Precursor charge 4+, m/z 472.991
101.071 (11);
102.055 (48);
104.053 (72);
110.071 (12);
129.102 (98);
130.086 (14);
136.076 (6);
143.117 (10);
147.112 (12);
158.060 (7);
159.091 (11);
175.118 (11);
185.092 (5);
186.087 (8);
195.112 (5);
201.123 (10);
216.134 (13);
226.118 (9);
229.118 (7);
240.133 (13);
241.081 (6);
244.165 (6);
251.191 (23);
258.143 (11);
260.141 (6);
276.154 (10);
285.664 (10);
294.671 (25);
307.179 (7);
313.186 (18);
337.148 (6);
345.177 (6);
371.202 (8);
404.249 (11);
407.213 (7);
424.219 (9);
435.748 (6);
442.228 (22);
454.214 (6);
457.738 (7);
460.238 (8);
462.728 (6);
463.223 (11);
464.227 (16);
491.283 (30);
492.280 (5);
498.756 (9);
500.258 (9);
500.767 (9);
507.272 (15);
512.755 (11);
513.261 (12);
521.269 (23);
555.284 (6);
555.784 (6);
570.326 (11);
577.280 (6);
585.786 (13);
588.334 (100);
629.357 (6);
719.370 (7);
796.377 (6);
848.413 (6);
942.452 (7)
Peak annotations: 101.071 -> immonium Q; 102.055 -> immonium E; 104.053 -> immonium M; 129.102 -> y1-H2O; 130.086 -> y1-NH3; 147.112 -> y1; 185.092 -> int. PS; 186.087 -> int. GQ; 201.123 -> int. EV-CO; 216.134 -> int. SK; 226.118 -> b2-NH3; 229.118 -> int. EV; 258.143 -> y2-H2O; 276.154 -> y2; 285.664 -> y5-H2O(2+); 294.671 -> y5(2+); 313.186 -> int. PSK; 345.177 -> int. SKE; 371.202 -> b3; 404.249 -> y3; 407.213 -> b7(2+); 442.228 -> int. PSKE; 462.728 -> b8-H2O(2+); 463.223 -> b8-NH3(2+); 464.227 -> y12(3+); 491.283 -> y4; 512.755 -> b9-NH3(2+); 513.261 -> b9-NH3(2+) M+1; 521.269 -> b9(2+); 570.326 -> y5-H2O; 577.280 -> b10-NH3(2+); 585.786 -> b10(2+); 588.334 -> y5; 719.370 -> y6; 848.413 -> y7; 942.452 -> b8
Proposed sequence: KNQKGQEEVEMPSKEK - 99%
PTMs: none; Monoisotopic mass: 1887.9360 Da; Backbone bonds with an ion: 11 of 15; Stretches of unproven order: K1-Q3, G5-E7

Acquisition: The sample material stems from Homo sapiens. Recorded for this sample: treatment: untreated. The peptides result from digestion with trypsin. Fragmentation: HCD; instrument: Orbitrap Exploris 240.